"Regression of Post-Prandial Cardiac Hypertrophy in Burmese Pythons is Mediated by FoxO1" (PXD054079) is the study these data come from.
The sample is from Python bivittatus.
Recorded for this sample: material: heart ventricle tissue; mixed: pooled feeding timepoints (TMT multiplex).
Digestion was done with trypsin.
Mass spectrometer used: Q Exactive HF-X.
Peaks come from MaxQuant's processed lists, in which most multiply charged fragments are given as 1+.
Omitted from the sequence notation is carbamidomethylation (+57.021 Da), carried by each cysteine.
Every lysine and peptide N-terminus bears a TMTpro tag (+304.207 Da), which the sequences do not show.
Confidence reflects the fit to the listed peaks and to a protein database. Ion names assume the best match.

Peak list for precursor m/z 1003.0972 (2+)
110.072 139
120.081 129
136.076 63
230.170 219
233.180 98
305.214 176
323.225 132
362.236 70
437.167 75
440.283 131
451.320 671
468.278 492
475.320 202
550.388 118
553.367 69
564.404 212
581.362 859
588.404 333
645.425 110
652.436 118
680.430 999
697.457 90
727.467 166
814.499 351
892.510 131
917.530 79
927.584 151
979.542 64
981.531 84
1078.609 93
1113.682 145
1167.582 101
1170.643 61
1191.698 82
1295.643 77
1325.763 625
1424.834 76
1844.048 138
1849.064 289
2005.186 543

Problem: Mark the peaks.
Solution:
m/z 451.32: y(1) +K
m/z 564.40: y(2) +I
m/z 727.47: y(3) +Y
m/z 814.50: y(4) +S
m/z 927.58: y(5) +I
m/z 1113.68: y(7) +SV
m/z 1325.76: y(9) +PD
m/z 1424.83: y(10) +V
m/z 468.28: b(1) +Y
m/z 581.36: b(2) +L
m/z 680.43: b(3) +V
m/z 892.51: b(5) +PD
m/z 979.54: b(6) +S
m/z 1078.61: b(7) +V
m/z 1191.70: b(8) +I
m/z 440.28: a(1)
m/z 553.37: a(2)
m/z 652.44: a(3)
m/z 2005.19: parent
m/z 136.08: imm. Y
m/z 305.21: cleaved tag

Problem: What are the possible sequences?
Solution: YLVPDSVISYIK
How sure: firm, 99%